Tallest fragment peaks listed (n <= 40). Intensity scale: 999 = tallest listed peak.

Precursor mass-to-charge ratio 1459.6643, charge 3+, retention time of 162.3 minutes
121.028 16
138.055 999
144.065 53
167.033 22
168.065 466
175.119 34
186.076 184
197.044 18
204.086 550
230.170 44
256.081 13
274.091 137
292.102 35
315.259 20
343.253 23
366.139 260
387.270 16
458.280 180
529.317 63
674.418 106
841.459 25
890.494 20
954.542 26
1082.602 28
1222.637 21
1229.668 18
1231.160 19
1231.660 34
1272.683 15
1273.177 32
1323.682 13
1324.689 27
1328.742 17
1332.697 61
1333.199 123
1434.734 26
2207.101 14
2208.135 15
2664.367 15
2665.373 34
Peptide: [+229.1629]-LDAPTNLQFVN[+1913.6770]ETDSTVLVR picked at isotope +2
Reliability: 0.90
Modified residues: a TMT 6/10/11-plex tag on the N-terminus and an N-glycan of composition HexNAc4Hex5NeuAc1 on N11
Formula: C178[13C]4H297N32[15N]O89
Intensity explained: 94%
Cleavages seen: 12 of 19
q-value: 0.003
From protein: Fibronectin (FN1, P02751)
Protein positions: 997-1016
Species: Homo sapiens
Precursor neutral mass: 4375.971 Da (M+2 peak)
Fragment assignments: 138.06 = HexNAc fragment, 144.07 = HexNAc fragment, 168.07 = HexNAc-2H2O, 175.12 = y1, 186.08 = HexNAc-H2O, 204.09 = HexNAc, 230.17 = cleaved tag, 274.09 = NeuAc-H2O, 292.10 = NeuAc, 315.26 = a1, 343.25 = b1, 366.14 = HexHexNAc, 387.27 = y3, 458.28 = b2, 529.32 = b3, 674.42 = y6, 841.46 = b6, 890.49 = y8, 954.54 = b7, 1082.60 = b8, 1229.67 = b9, 1231.16 = Y0++, 1231.66 = Y0++ 13C, 1328.74 = b10, 1332.70 = Y1++, 1333.20 = Y1++ 13C, 2664.37 = Y1, 2665.37 = Y1 13C

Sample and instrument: Sample organism: Homo sapiens. Experimental condition: material: lung tissue; clinical group: never-smoker lung adenocarcinoma without EGFR or ALK alteration; extract: tryptic peptides, high-pH reversed-phase fraction, global proteome; fraction: 5. The protein sample was treated with trypsin for digestion. Tandem mass spectra were obtained on Q Exactive by means of HCD fragmentation.